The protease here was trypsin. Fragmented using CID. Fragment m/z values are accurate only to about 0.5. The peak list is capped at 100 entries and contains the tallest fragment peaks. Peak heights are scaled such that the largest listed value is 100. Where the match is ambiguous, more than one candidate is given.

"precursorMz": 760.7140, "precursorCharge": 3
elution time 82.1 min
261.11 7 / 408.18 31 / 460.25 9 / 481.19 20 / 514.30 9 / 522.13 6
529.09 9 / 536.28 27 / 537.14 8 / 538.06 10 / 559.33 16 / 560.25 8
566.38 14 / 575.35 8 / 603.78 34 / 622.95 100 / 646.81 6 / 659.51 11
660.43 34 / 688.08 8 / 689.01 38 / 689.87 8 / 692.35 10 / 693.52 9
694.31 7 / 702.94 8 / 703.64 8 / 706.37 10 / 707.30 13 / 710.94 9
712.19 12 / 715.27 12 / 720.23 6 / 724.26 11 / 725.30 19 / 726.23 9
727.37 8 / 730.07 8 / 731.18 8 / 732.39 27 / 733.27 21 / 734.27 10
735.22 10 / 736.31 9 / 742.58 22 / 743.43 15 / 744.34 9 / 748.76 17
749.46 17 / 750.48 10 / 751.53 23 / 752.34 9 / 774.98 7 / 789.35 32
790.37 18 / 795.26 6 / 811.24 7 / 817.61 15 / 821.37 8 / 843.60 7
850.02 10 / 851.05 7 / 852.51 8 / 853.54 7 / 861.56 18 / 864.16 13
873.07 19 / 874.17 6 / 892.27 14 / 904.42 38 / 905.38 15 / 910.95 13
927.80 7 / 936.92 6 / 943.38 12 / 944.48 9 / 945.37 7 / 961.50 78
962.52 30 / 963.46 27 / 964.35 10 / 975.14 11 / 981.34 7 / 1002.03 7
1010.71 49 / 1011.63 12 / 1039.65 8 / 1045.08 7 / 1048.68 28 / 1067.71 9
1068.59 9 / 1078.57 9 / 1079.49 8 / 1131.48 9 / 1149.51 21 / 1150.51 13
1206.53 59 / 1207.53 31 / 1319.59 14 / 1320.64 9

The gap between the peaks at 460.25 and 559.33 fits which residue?
Measured gap 99.08 versus residue mass 99.07: a match to valine (V).

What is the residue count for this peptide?
A total of 23 residues.

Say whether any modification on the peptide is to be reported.
No, there is none to report.

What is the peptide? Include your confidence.
IAFGAVFDAADAGLGDGPVQFNK
Confidence: secure
Not ruled out: none close

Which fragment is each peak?
- 961.50: y9
- 1206.53: b13
- 1010.71: b21++
- 689.01: b15++
- 904.42: y8
- 603.78: b13++
- 660.43: b14++
- 789.35: y7
- 1207.53: b13 isotope
- 408.18: y3
- 962.52: y9 isotope
- 1048.68: y21++
- 536.28: y4
- 732.39: y6
- 1149.51: b12
- 481.19: y9++
- 873.07: b19++
- 790.37: y7 isotope
- 861.56: y17++
- 559.33: b6
- 905.38: y8 isotope
- 566.38: y11++ or b12-H2O++
- 1319.59: b14
- 1150.51: b12 isotope
- 910.95: y18++
- 943.38: y9-H2O
- 659.51: y13++
- 975.14: y20++
- 706.37: b7
- 1067.71: b22++
- 1320.64: b14 isotope
- 460.25: b5
- 944.48: y9-H2O isotope
- 1078.57: b11
- 1131.48: y11 or b12-H2O
- 575.35: b12++
- 1039.65: y21-H2O++
- 560.25: b6 isotope
- 537.14: y4 isotope
- 821.37: b8
- 774.98: b17++
- 261.11: y2
- 936.92: b20++

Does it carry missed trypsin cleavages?
Missed sites: 0.